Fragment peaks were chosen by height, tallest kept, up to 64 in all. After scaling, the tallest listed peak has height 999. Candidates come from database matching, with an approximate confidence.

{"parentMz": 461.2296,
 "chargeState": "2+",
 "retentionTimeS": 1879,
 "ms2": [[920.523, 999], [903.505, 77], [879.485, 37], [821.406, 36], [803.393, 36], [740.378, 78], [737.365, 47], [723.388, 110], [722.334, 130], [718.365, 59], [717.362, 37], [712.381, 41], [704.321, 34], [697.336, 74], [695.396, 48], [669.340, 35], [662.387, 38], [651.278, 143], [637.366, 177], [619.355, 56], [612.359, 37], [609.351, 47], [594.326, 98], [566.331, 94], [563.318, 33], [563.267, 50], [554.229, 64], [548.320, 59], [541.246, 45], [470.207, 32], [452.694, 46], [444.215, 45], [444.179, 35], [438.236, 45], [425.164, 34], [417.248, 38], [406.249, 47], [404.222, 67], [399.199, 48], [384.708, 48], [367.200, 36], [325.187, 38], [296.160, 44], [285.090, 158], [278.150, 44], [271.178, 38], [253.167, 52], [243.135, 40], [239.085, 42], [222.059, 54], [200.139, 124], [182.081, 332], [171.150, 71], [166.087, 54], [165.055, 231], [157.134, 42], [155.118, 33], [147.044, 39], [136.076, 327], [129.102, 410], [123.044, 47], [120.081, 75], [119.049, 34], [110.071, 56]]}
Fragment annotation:
mz,ion
136.076,imm Y
182.081,y(1)+
200.139,b(2)+
253.167,b(3)-H2O+
271.178,b(3)+
278.150,internal PPT-H2O
285.090,y(2)+
296.160,internal PPT
367.200,internal APPT
470.207,internal PPTAC
548.320,b(6)-H2O+
554.229,y(5)+
566.331,b(6)+
619.355,b(7)-H2O+
637.366,b(7)+
651.278,y(6)+
712.381,a(8)+
740.378,b(8)+
Proposed peptides:
* AKAPPTACY (prob. 0.99)
Chemical formula: C41H64N10O12S; Precursor mass error: +2.2 ppm; From protein: CCAAT/enhancer-binding protein beta (CEBPB, P17676); Protein positions: 241-249; Taxon: Homo sapiens; Measured neutral mass: 920.445 Da

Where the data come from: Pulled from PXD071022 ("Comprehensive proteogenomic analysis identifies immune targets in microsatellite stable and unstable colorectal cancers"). Origin (species): Homo sapiens. Sample conditions: material: primary tumor tissue (colon); clinical group: colorectal adenocarcinoma; extract: HLA class I peptides (W6/32 immunoprecipitation). Protease: none. These spectra were measured on Orbitrap Ascend.